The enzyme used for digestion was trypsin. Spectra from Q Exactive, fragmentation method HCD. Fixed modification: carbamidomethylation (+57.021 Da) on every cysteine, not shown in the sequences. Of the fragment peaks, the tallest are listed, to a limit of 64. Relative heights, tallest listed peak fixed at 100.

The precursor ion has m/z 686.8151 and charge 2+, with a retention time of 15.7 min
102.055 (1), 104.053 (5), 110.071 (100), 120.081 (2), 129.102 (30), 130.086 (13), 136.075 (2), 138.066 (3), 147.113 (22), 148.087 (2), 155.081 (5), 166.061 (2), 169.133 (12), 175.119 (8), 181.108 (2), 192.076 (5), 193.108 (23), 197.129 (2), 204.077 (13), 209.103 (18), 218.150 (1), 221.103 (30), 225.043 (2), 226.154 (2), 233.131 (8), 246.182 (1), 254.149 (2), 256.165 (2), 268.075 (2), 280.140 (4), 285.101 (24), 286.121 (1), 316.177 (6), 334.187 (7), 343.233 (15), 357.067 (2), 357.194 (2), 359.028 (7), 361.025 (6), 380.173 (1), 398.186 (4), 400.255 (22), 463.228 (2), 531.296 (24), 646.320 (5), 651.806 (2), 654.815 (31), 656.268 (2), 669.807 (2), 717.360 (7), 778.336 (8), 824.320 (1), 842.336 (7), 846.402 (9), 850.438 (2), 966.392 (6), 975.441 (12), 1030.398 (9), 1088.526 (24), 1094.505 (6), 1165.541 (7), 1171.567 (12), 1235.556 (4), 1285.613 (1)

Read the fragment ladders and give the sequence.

The precursor, m/z 686.8151 with charge state 2+, has neutral mass 1371.616 Da.

The y series goes from the C-terminus, and its starting value is water plus a proton (19.018):
y1 147.113: +128.095 = K
y2 246.182: +99.069 = V
y3 343.233: +97.051 = P
y4 400.255: +57.022 = G
y5 531.296: +131.041 = M
y6 646.320: +115.024 = D
y7 717.360: +71.040 = A
y8 846.402: +129.042 = E
y9 975.441: +129.039 = E
y10 1088.526: +113.085 = L/I
y11 1235.556: +147.030 = M(+15.99)
Intact peptide (MH+) less the final y ion: 137.07 = H

b ions read from the N-terminal end; the starting point is a proton (1.007):
b2 285.101: +284.094 = a gap that fits H + M(+15.99) (order open)
b3 398.186: +113.085 = L/I
b5 656.268: +258.082 = a gap consistent with E + E
b ion 842.336: +186.068 = a gap that fits W, or A + D, or E + G (order open)
b ion 1030.398: +188.062 = a gap that fits G + M, or S + T (order open)
From the end of the b ladder to the whole peptide (MH+, less water): 324.21 = a stretch that the mass alone does not identify

Peptide: HM(+15.99)IEEADMGPVK | calculated mass: 1371.616 Da. Note that the steps do not separate L from I.

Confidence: 99%
Labelled peaks: H immonium at 110.071 | precursor-64^2+ at 654.815 | b2-64 at 221.103 | y1-18 at 129.102 | y10 at 1088.526 | y5 at 531.296 | b2 at 285.101 | y1 at 147.113 | y4 at 400.255 | y3 at 343.233 | y1-17 at 130.086 | y9 at 975.441 | y11-64 at 1171.567 | internal PV-28 at 169.133 | y8 at 846.402 | b9 at 1030.398 | b7-64 at 778.336 | b3-64 at 334.187 | b7 at 842.336 | y7 at 717.360 | b9-64 at 966.392 | internal GP at 155.081 | M immonium at 104.053 | y6 at 646.320 | b3 at 398.186 | y11 at 1235.556 | internal PV at 197.129 | internal GPV at 254.149 | b5 at 656.268 | b4-64 at 463.228 | y2 at 246.182 | b3-18 at 380.173 | internal MGP at 286.121 | b7-18 at 824.320 | E immonium at 102.055